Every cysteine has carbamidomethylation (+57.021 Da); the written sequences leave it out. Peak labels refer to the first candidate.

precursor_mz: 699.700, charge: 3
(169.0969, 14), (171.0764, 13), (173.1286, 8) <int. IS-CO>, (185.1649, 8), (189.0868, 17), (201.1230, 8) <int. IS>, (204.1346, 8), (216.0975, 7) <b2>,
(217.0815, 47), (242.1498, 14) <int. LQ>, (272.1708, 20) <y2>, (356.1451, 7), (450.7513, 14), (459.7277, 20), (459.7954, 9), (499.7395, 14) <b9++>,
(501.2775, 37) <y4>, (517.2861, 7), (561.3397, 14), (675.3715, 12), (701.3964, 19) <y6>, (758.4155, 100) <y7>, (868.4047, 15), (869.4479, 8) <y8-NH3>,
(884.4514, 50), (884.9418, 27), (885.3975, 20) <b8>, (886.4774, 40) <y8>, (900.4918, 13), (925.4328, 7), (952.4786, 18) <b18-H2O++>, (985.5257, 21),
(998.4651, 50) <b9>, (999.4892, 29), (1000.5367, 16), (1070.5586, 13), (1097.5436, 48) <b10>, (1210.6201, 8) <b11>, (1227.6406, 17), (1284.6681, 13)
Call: SQCISHTALVLQGSLTQPR with an M+1 precursor (90%)
PTMs: only the fixed ones; Calculated monoisotopic mass: 2095.0844 Da; Share of listed intensity explained: 51%; Cleavages seen: 9 of 18; Protein: Ubiquitin conjugation factor E4 B (UBE4B, O95155); Organism: Homo sapiens; Order taken from the database: S1-Q2, C3-A8, S14-L15, T16-Q17, P18-R19

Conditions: Sample origin: Homo sapiens. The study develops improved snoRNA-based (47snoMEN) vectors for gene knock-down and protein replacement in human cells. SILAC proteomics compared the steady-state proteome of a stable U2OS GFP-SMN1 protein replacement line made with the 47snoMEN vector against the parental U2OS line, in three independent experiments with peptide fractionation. Sample conditions: strain: U2OS; material: whole cell lysate; method: SILAC (light vs heavy arginine), Q Exactive Top10 DDA. Digestion: trypsin. Fragmentation was carried out by HCD.